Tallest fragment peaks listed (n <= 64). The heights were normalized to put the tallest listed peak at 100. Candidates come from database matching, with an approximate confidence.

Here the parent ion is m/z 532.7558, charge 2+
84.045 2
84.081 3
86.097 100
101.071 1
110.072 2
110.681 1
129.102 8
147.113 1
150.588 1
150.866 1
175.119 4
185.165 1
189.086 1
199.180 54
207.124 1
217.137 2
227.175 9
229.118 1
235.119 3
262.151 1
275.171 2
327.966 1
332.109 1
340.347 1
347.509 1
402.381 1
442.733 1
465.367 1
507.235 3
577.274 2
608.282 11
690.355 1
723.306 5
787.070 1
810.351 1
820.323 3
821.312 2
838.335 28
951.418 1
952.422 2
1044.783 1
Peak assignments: {"175.12": "y1", "262.15": "y2", "507.24": "y4", "608.28": "y5", "723.31": "y6", "838.34": "y7", "951.42": "y8", "227.18": "b2", "820.32": "y7-H2O", "821.31": "y7-NH3", "199.18": "a2", "229.12": "int(ID)", "332.11": "int(DDT)", "86.10": "L/I immonium", "952.42": "y8 isotope"}
Possible sequences:
#1 LIDDTNMSR	high
Precursor mass error: +0.2 ppm; Bonds covered: 7 of 8; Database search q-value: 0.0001; Taxon: Dicentrarchus labrax; Neutral mass: 1063.497 Da; Order taken from the database: N6-M7

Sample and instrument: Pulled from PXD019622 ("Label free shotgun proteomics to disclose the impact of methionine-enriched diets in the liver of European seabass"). Biological source: Dicentrarchus labrax. Sample conditions: material: liver; time: 85 days of feeding. The proteins were cleaved with trypsin. What were the spectra measured on? Q Exactive.